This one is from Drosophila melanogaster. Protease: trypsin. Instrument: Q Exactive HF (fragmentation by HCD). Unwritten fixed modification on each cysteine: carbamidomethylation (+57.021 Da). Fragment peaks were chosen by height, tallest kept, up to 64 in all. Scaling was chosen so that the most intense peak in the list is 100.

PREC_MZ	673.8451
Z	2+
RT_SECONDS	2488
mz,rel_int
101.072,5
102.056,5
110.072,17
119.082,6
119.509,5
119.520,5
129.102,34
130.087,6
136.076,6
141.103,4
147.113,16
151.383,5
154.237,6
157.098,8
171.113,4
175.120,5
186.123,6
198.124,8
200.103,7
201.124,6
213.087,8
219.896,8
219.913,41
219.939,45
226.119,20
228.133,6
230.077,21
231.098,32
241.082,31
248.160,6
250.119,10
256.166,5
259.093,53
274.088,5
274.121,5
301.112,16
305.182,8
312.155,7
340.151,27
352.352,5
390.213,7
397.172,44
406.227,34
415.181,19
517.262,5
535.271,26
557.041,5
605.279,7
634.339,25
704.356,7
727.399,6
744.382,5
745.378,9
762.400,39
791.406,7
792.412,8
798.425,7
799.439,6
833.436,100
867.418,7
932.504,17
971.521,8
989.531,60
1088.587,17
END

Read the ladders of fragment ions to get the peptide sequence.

Precursor at m/z 673.8451 and 2+, hence neutral mass 1345.676 Da.

Stepping through the y ions from the C-terminus, beginning from water plus a proton (19.018):
y1 147.113: +128.095 = K
y2 248.160: +101.047 = T
y3 305.182: +57.022 = G
y4 406.227: +101.045 = T
y5 535.271: +129.044 = E
y6 634.339: +99.068 = V
y7 762.400: +128.061 = Q
y8 833.436: +71.036 = A
y9 932.504: +99.068 = V
y10 989.531: +57.027 = G
y11 1088.587: +99.056 = V
End of the y ladder to MH+: 258.10 = perhaps E + E

b ladder, read from the N-terminal end, beginning with a proton (1.007):
b2 259.093: +258.086 = perhaps E + E
b ion 415.181: +156.088 = a mass that would fit R, or G + V

That gives (258.086 Da)VGVAQVETGTK; these steps do not settle the rest.

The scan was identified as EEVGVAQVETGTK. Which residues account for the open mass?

258.086: EE, 258.085 by calculation
Calculated mass 1345.673 Da; observed 1345.676 Da.

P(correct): 99%
Peak assignments: y8 (833.436) | y10 (989.531) | b2 (259.093) | b4-H2O (397.172) | y7 (762.400) | y4 (406.227) | y1-H2O (129.102) | a2 (231.098) | b2-H2O (241.082) | b3-H2O (340.151) | y5 (535.271) | y6 (634.339) | b4 (415.181) | y9 (932.504) | y11 (1088.587) | y1 (147.113) | y7-NH3 (745.378) | y10-H2O (971.521) | int VG (157.098) | y3 (305.182) | int AQ (200.103) | int QV (228.133) | y1-NH3 (130.087) | y2 (248.160) | y7-H2O (744.382) | int VGV (256.166) | y5-H2O (517.262) | imm(Q) (101.072) | a1 (102.056) | int VA (171.113)